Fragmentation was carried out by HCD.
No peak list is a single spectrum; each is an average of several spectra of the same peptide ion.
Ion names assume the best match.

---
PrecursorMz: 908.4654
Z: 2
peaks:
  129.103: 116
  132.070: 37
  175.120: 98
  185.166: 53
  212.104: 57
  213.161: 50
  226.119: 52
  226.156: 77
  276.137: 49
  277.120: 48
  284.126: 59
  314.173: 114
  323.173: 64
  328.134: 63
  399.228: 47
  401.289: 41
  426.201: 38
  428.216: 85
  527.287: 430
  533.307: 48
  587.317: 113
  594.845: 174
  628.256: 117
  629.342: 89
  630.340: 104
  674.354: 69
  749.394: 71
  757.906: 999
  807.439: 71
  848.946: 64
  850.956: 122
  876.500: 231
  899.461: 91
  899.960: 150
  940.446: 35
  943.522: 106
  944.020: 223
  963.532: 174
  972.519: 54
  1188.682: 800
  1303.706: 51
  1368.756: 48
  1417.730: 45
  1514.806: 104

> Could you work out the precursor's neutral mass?
It comes to 1814.916 Da, via (m/z − 1.00728) × 2.

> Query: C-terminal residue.
R = arginine.

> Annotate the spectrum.
175.120 -> y1, 533.307 -> y5, 876.500 -> y8, 963.532 -> y9, 1188.682 -> y11, 594.845 -> y11^2+, 1303.706 -> y12, 1514.806 -> y14, 757.906 -> y14^2+, 807.439 -> y15^2+, 850.956 -> y16^2+, 628.256 -> b6, 940.446 -> b9, 749.394 -> y14-NH3^2+, 284.126 -> b3-H2O, 899.461 -> precursor-H2O^2+, 899.960 -> precursor-NH3^2+, 212.104 -> PN internal, 226.156 -> PK internal, 426.201 -> VPND internal, 428.216 -> DPKS internal

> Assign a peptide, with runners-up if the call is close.
N[+0.9840]SVPNDPKSPFVTSGIR (confidence 0.99)

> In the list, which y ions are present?
y1, y5, y8, y9, y11, y12, y14, y15 and y16.

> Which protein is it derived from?
Serine hydroxymethyltransferase (glyA, P0A825), residues 347 to 363.